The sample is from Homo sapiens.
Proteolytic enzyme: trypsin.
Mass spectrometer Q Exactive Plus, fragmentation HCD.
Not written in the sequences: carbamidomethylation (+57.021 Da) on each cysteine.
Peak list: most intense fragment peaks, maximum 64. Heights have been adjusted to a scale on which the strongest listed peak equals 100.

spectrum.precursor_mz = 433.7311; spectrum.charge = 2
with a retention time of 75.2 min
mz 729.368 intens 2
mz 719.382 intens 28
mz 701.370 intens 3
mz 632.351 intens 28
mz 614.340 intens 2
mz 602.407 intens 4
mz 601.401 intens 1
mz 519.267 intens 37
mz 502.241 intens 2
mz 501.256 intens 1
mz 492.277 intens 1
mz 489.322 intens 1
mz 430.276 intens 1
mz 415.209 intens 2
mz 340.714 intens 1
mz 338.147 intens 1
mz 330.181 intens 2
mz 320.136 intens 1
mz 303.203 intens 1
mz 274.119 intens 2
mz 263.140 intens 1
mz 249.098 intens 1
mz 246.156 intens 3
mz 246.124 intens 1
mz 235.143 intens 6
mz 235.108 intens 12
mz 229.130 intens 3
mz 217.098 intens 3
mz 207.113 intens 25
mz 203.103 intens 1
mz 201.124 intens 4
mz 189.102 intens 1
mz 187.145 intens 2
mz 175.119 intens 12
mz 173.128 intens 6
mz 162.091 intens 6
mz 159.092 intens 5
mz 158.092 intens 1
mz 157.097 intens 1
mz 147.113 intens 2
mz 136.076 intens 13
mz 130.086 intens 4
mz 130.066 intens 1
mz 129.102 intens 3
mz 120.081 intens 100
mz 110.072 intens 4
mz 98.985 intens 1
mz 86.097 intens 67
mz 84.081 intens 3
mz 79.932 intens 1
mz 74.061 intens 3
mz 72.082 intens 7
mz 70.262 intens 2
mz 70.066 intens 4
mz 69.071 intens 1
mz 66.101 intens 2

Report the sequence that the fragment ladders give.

A neutral mass of 865.448 Da follows from the precursor at m/z 433.7311 with charge 2+.

The y series is read from the C-terminus and starts from water plus a proton (19.018):
y1 175.119: +156.101 = R
y2 246.156: +71.037 = A
y4 519.267: +273.111 = tentatively C(+57.02) + L/I, or S + W, order unknown
y5 632.351: +113.084 = L/I
y6 719.382: +87.031 = S
Gap between the last y ion and the whole peptide (MH+): 147.07 = F

So far the sequence reads FSL(273.111 Da)AR, with masses in place of the unread parts. Mass does not tell L from I, so L stands for either.

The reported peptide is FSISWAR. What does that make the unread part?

273.111 Da is SW, whose residues add up to 273.111.
Total: 865.445 Da calculated, 865.448 Da from the precursor.

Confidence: 99%
What each peak is:
ion	m/z
immonium L/I	86.10
immonium F	120.08
y_1-17	158.09
immonium W	159.09
internal SI-28	173.13
y_1	175.12
internal SI	201.12
a_2	207.11
b_2-18	217.10
y_2-17	229.13
b_2	235.11
internal SW-28	246.12
y_2	246.16
internal SW	274.12
b_3-18	330.18
y_3-17	415.21
y_4-18	501.26
y_4-17	502.24
y_4	519.27
y_5-18	614.34
y_5	632.35
y_6-18	701.37
y_6	719.38